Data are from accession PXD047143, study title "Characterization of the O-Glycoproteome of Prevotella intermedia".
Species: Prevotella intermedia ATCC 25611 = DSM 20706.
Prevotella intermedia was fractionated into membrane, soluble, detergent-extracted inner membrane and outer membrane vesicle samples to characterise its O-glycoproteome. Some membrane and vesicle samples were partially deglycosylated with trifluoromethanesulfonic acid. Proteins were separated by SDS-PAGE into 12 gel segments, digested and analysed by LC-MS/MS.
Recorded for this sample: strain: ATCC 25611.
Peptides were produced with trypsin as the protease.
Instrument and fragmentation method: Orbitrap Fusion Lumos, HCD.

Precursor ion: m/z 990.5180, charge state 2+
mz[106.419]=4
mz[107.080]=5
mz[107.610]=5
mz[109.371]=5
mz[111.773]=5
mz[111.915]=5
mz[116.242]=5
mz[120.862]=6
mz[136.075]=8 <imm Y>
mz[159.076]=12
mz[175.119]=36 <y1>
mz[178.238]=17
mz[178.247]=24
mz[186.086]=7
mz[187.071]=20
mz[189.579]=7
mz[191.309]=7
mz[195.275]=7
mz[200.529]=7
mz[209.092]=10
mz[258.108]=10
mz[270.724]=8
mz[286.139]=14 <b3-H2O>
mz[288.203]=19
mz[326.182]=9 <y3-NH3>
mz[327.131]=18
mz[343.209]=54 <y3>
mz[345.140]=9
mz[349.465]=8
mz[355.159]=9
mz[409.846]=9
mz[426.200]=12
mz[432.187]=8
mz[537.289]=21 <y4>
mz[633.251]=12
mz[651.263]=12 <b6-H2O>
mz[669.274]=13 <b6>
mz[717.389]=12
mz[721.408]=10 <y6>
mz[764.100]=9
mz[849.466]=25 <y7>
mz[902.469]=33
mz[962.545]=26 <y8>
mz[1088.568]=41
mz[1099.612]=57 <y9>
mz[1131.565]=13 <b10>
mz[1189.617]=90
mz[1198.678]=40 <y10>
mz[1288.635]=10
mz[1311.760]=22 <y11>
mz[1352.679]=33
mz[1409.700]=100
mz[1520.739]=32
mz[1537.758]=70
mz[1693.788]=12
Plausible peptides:
1. TTTDSYIVHLQAIH[Carbamidomethyl]PAR	90%
Calculated mass: 1979.0225 Da | Error: -0.5 ppm | Share of listed intensity explained: 33% | Bond coverage: 9 of 16 | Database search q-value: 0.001 | Precursor neutral mass: 1979.021 Da | Order taken from the database: T1-Y6, A12-I13, P15-A16